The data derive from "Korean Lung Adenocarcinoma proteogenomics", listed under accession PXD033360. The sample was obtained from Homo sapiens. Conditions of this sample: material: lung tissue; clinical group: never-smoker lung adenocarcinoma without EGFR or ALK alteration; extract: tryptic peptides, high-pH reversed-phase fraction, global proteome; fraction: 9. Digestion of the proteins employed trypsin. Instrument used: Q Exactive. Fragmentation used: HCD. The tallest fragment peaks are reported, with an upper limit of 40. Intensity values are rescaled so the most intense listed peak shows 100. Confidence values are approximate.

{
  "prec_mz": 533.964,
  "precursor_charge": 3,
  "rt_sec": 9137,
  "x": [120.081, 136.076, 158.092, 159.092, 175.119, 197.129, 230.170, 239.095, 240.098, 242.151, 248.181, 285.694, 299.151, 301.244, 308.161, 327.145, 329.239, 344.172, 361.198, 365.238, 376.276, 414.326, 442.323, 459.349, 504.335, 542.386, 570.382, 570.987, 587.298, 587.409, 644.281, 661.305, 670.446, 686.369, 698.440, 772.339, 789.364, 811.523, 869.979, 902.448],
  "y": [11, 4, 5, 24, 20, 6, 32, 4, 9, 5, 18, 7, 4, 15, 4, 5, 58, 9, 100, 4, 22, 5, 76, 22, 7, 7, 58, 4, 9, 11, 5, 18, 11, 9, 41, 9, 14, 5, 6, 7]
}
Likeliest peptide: (+229.16)-VLQQLQQGDWR (0.99)
Modified residues: a TMT 6/10/11-plex tag on the N-terminus; Formula: C68[13C]4H115N20[15N]O20; Matched intensity: 76%; Cleavages seen: 8 of 10; Organism: Homo sapiens
Peak identities: 175.119 y1, 361.198 y2, 661.305 y5, 789.364 y6, 902.448 y7, 329.239 b1, 442.323 b2, 570.382 b3, 698.440 b4, 811.523 b5, 158.092 y1-NH3, 344.172 y2-NH3, 644.281 y5-NH3, 772.339 y6-NH3, 301.244 a1, 414.326 a2, 542.386 a3, 670.446 a4, 242.151 int. LQ, 159.092 imm(W), 230.170 whole tag